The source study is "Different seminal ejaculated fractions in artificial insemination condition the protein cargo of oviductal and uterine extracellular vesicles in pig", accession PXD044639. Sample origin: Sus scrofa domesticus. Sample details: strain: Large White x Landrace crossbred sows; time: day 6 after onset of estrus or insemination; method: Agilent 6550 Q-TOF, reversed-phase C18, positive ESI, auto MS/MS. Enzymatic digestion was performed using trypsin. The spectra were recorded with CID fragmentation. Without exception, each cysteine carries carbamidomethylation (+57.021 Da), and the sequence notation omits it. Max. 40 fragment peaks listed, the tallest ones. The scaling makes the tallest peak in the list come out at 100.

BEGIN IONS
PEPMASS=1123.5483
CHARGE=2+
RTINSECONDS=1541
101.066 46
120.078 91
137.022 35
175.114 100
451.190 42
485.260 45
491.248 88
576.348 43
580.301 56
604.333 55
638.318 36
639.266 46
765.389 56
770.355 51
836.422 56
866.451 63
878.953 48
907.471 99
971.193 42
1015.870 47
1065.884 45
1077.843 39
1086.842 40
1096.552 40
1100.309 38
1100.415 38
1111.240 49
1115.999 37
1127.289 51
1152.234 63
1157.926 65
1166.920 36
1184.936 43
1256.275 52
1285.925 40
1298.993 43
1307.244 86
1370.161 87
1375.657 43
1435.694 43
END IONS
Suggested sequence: TEFLIFMNTELAAFTQNQK (prob. 90%)
Elemental formula: C102H156N24O31S | Precursor mass error: -12.0 ppm | Backbone bonds with an ion: 5 of 18 | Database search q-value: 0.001 | Protein's organism: Sus scrofa | Neutral mass: 2245.082 Da
Matched peaks: y6 at 765.39; y7 at 836.42; y8 at 907.47; b4 at 491.25; b5 at 604.33; imm F at 120.08